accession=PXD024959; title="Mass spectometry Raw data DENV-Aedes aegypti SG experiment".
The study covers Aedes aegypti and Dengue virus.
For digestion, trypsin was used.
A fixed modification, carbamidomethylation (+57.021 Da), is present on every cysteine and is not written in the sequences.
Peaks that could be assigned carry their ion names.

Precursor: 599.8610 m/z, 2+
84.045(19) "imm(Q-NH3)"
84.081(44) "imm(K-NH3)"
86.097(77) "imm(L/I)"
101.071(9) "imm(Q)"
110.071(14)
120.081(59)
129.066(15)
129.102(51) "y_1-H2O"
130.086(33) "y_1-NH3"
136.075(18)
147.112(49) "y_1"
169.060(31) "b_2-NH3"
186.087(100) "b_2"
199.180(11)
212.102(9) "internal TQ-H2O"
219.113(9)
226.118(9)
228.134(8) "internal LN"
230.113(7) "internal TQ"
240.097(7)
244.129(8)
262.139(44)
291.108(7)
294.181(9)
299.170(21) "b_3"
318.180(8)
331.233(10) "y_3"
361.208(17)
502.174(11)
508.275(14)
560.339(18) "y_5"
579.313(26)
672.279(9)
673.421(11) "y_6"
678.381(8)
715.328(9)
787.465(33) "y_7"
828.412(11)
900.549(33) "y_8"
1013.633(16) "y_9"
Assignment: GQILNLTQALK (secure)
Modifications: none
Molecular formula: C53H95N15O16
Monoisotopic mass: 1197.7081 Da
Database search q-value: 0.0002
Stretches of unproven order: G1-Q2, T7-Q8, A9-L10